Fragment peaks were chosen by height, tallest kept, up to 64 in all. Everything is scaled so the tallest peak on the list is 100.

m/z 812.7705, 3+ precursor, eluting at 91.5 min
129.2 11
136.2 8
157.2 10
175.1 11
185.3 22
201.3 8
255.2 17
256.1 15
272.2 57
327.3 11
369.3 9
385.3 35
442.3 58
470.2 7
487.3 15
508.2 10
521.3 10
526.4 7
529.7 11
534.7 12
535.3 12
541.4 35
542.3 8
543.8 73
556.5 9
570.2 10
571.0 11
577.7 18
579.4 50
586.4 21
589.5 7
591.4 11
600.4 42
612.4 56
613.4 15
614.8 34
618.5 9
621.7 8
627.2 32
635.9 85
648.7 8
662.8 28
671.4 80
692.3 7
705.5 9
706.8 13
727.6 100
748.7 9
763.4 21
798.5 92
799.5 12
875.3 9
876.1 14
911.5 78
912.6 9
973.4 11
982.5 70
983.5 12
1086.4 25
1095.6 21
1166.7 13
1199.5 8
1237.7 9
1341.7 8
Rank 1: LSGQHNYTNALAALALADAVGLPR (high)
Elemental formula: C107H174N32O33
Calculated mass: 2435.2921 Da
Precursor mass error: -1.0 ppm
Matched intensity: 65%
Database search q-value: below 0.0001
Neutral mass: 2435.290 Da
Order not shown by the fragments: L1-S2, G3-N9, A17-D18
Assignments: {"Y immonium": 136.2, "y(1)-H2O": 157.2, "y(1)": 175.1, "b(2)": 201.3, "y(2)-NH3": 255.2, "y(2)": 272.2, "y(3)": 385.3, "y(4)": 442.3, "b(9)++": 508.2, "y(5)": 541.4, "y(5) isotope": 542.3, "b(10)++": 543.8, "b(11)++": 600.4, "y(6)": 612.4, "y(6) isotope": 613.4, "b(12)++": 635.9, "b(13)-NH3++ or b(13)-H2O++": 662.8, "b(13)++": 671.4, "b(15)++": 763.4, "y(8)": 798.5, "y(8) isotope": 799.5, "y(9)": 911.5, "y(9) isotope": 912.6, "y(10)": 982.5, "y(10) isotope": 983.5, "b(10)": 1086.4, "y(11)": 1095.6, "y(12)": 1166.7, "b(11)": 1199.5, "y(13)": 1237.7, "b(13)": 1341.7}

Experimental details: Species of origin: Salmonella phage SPN3US. Sample conditions: material: cells; medium: M9CA medium with glucose. Proteolysis was carried out with trypsin. The mass spectrometer used for acquisition was Orbitrap Fusion Lumos. Expect fragment mass errors of up to 0.5 m/z.